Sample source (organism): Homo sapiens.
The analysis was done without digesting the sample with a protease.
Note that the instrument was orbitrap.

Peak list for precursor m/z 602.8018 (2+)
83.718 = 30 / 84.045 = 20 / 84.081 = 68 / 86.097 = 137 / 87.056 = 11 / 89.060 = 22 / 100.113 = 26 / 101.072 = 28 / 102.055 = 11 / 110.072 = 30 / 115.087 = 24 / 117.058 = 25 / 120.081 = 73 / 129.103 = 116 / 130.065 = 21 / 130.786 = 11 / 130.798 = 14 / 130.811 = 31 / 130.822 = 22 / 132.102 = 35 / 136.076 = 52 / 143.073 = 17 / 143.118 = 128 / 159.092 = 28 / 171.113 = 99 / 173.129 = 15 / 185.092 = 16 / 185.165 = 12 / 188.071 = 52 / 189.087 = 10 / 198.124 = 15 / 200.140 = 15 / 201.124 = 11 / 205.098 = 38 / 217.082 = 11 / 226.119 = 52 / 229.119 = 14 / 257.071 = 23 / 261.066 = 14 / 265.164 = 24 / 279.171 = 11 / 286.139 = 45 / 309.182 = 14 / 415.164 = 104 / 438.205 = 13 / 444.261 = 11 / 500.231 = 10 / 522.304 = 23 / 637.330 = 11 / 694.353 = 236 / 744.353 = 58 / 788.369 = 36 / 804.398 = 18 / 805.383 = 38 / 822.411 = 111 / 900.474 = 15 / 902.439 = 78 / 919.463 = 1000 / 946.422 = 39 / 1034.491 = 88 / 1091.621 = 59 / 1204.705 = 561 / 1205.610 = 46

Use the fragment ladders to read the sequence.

The precursor ion (m/z 602.8018, charge 2+) has a neutral mass of 1203.589 Da.

From the C-terminus, the y series, with water plus one proton (19.018) as its origin:
y1 132.102: +113.084 = L/I
y2 279.171: +147.069 = F
y4 522.304: +243.133 = a gap that fits D + K, or R + S (order open)
y5 637.330: +115.026 = D
y6 694.353: +57.023 = G
y7 822.411: +128.058 = Q
y8 919.463: +97.052 = P
y9 1034.491: +115.028 = D
Delta (MH+ - last y): 170.11 = a gap that fits A + V, or G + L/I (order open)

The b series is read from the N-terminus and starts from a proton (1.007):
b2 171.113: +170.106 = a gap that fits A + V, or G + L/I (order open)
b3 286.139: +115.026 = D

These singly charged ions give only part of the sequence: <gap 170.106>DPQGD<gap 243.133>FL. Read L as L or I.

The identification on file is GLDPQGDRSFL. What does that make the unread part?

GL weighs 170.106, for the gap of 170.106.
RS weighs 243.133, for the gap of 243.133.
Its calculated mass is 1203.588 Da, and the precursor gives 1203.589.

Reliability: near certain
Assigned peaks:
| m/z | ion |
|---|---|
| 132.102 | y1 |
| 279.171 | y2 |
| 522.304 | y4 |
| 637.330 | y5 |
| 694.353 | y6 |
| 822.411 | y7 |
| 919.463 | y8 |
| 1034.491 | y9 |
| 171.113 | b2 |
| 286.139 | b3 |
| 804.398 | y7-H2O |
| 805.383 | y7-NH3 |
| 902.439 | y8-NH3 |
| 143.118 | a2 |
| 198.124 | internal PQ-CO |
| 201.124 | internal LD-CO |
| 226.119 | internal PQ |
| 229.119 | internal LD |
| 84.045 | imm Q-NH3 |
| 86.097 | imm L/I |
| 101.072 | imm Q |
| 120.081 | imm F |